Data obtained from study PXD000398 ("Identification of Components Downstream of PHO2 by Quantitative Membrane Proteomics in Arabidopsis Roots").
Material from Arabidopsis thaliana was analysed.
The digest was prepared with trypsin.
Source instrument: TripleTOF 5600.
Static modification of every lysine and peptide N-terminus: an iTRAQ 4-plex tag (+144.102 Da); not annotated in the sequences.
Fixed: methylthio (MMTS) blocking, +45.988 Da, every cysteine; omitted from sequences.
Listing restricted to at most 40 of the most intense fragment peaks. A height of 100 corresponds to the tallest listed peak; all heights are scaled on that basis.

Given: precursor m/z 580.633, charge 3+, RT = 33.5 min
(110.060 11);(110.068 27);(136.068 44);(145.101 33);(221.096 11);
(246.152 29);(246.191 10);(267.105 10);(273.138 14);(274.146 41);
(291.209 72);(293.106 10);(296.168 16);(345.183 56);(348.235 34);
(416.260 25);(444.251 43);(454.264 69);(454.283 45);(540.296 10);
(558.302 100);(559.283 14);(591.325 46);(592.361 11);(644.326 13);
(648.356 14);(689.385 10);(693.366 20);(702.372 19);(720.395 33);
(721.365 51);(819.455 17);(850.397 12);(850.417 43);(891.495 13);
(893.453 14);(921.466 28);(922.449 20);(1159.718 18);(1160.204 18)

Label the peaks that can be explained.
y2 +YK = 454.283, y3²⁺ +H = 296.168, y5 +VE = 819.455, b2 +EA = 345.183, b3 +V = 444.251, b4 +N = 558.302, b5 +Y = 721.365, b6 +E = 850.397, y4-H2O = 702.372, b4-H2O = 540.296, a3 = 416.260, a5 = 693.366

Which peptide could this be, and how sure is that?
  EAVNYEAVEHYK, probability 99%

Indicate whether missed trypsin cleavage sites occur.
No.

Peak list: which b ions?
b2, b3, b4, b5 and b6.